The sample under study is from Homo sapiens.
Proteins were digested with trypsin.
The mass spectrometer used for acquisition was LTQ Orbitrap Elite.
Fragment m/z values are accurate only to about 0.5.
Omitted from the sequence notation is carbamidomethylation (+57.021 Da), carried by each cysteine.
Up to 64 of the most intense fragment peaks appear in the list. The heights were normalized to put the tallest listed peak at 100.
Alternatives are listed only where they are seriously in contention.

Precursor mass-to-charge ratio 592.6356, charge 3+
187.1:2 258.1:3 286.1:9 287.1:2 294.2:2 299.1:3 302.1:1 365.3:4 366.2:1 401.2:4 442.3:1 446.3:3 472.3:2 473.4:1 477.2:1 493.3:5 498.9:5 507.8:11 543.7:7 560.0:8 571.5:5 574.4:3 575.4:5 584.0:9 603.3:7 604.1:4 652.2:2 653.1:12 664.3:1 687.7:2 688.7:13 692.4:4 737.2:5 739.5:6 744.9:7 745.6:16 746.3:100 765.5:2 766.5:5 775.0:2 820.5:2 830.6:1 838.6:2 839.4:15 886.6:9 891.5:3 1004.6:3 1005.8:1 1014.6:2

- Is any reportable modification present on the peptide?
  Yes, this peptide has a SILAC label on K16.

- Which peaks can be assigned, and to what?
  603.3 y11 2+, 688.7 y13 2+ +AV, 746.3 y14 2+ +D, 839.4 y15 2+ +W, 286.1 b2 +VW, 401.2 b3 +D, 744.9 b14 2+, 258.1 a2, 560.0 y10 2+ or y15 3+, 653.1 y12 2+ or b12 2+

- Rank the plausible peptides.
  VWDAVSGDELMTLAHK(+4.03)
Estimated probability: 99%

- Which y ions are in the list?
  y11, y13, y14 and y15.

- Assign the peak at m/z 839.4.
  m/z 839.4 is labelled y15 2+, which refers to the last 15 residues (WDAVSGDELMTLAHK), charge 2+.

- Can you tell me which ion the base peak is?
  The peak at m/z 746.3 belongs to y14 2+, i.e. the last 14 residues (DAVSGDELMTLAHK), charge 2+.

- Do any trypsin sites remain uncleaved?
  None present.